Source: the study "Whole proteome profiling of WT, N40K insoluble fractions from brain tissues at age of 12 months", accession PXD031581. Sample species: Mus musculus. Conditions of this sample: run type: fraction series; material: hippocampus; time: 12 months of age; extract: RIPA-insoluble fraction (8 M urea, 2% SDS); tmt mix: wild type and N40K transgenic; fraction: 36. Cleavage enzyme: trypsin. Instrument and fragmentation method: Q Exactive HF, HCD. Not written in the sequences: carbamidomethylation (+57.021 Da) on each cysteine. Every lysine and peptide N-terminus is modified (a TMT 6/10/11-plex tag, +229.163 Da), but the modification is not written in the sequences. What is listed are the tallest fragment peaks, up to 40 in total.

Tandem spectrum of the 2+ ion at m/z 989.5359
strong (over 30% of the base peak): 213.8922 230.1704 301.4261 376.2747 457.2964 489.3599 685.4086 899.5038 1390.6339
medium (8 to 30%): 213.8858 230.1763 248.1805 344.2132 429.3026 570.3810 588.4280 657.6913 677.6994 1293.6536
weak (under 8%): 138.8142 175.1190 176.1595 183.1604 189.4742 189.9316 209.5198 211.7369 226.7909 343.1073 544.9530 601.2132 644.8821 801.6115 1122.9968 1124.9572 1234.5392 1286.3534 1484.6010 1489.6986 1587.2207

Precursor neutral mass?
Neutral mass = 2 × (m/z − 1.00728) = 1977.057 Da.

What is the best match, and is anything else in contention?
GGLLDVDCSEDVIK
Confidence: 99%

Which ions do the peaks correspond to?
y1 = 376.2747, y2 = 489.3599, y3 = 588.4280, y9 = 1293.6536, b2 = 344.2132, b3 = 457.2964, b4 = 570.3810, b5 = 685.4086, b7 = 899.5038, b11 = 1390.6339, b12 = 1489.6986, a3 = 429.3026, whole tag = 230.1704

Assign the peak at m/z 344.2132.
The ion b2 gives the peak at m/z 344.2132; it corresponds to the first 2 residues (GG), charge 1+.

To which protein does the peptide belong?
Clathrin heavy chain 1 (Cltc, Q68FD5), residues 817 to 830 (other genes whose proteins hold it: 1).

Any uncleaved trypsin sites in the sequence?
No site was missed.

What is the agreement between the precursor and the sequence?
Theoretical m/z 989.5320; mass error +3.9 ppm.